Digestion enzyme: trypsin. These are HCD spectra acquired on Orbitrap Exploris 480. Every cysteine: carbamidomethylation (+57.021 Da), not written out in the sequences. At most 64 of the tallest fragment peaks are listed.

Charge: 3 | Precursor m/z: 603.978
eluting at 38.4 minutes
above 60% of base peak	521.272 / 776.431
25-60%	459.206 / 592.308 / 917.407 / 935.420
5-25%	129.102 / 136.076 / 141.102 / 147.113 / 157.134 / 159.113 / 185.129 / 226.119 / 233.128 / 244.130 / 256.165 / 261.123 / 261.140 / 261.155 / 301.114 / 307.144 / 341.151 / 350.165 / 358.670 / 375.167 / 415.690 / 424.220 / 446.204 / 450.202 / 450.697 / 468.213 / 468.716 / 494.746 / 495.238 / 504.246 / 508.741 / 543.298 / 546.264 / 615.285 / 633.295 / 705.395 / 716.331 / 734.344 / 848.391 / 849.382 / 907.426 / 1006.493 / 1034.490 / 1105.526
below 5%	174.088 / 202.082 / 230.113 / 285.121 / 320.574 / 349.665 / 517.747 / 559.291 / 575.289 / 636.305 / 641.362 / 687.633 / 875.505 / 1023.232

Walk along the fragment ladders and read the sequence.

The precursor ion (m/z 603.978, charge 3+) has a neutral mass of 1808.912 Da.

Here is the y series, read from the C-terminus and starting from water plus a proton (19.018):
y1 147.113: +128.095 = K
y2 261.155: +114.042 = N
y3 424.220: +163.065 = Y
y4 521.272: +97.052 = P
y5 592.308: +71.036 = A
y6 705.395: +113.087 = L/I
y7 776.431: +71.036 = A
y8 875.505: +99.074 = V
The whole peptide (MH+) lies 934.41 above the last y ion, matching an unresolved gap

b series, reading in from the N-terminus, initial value a proton (1.007):
b ion 546.264: +545.257 = an unresolved gap
b ion 633.295: +87.031 = S
b ion 734.344: +101.049 = T
b ion 848.391: +114.047 = N
b ion 935.420: +87.029 = S
b ion 1034.490: +99.070 = V
b ion 1105.526: +71.036 = A

From these steps alone: [545.257]STNSVALAPYNK. Leu and Ile weigh the same, so both are written L.

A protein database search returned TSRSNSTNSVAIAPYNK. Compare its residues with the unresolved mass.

545.257 = TSRSN (calculated 545.256)
The peptide's calculated mass is 1808.902 Da.

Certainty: 0.90
Marked peaks:
521.27 y4
776.43 y7
592.31 y5
935.42 b9
459.21 b9-H2O^2
917.41 b9-H2O
261.16 y2
705.40 y6
734.34 b7
1105.53 b11
185.13 AI internal
375.17 PYN internal
129.10 y1-H2O
907.43 a9
468.21 b9^2
848.39 b8
633.30 b6
157.13 AI-CO internal
147.11 y1
546.26 b5
415.69 b8-H2O^2
261.12 PY internal
1006.49 a10
244.13 y2-NH3
358.67 b7-H2O^2
424.22 y3
446.20 APYN internal
615.29 b6-H2O
256.17 AIA internal
508.74 b10-H2O^2
261.14 y4^2
716.33 b7-H2O
136.08 Y immonium
1034.49 b10
504.25 y4-NH3
233.13 PY-CO internal
575.29 y5-NH3
875.51 y8
517.75 b10^2
174.09 SN-CO internal
202.08 SN internal